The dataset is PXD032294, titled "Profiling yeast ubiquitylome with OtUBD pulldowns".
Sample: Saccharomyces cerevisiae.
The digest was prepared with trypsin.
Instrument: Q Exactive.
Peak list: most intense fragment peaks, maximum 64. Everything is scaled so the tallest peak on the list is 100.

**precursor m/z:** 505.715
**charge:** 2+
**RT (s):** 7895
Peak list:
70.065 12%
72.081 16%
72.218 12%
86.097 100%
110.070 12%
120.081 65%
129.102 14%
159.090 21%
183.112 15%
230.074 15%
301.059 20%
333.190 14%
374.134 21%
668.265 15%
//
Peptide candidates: {"NDIC(mmts)WWK": "good"}
Modified residues: methylthio (MMTS) blocking on C4 | Chemical formula: C46H63N11O11S2 | Theoretical neutral mass: 1009.4150 Da | Share of listed intensity explained: 50% | Species: Saccharomyces cerevisiae | Precursor neutral mass: 1009.415 Da | Order not fixed by the main ion series: N1-D2, C4-W5, W6-K7
Fragment annotation: y2 = 333.190, y4 = 668.265, b2 = 230.074, y1-H2O = 129.102, immonium L/I = 86.097, immonium W = 159.090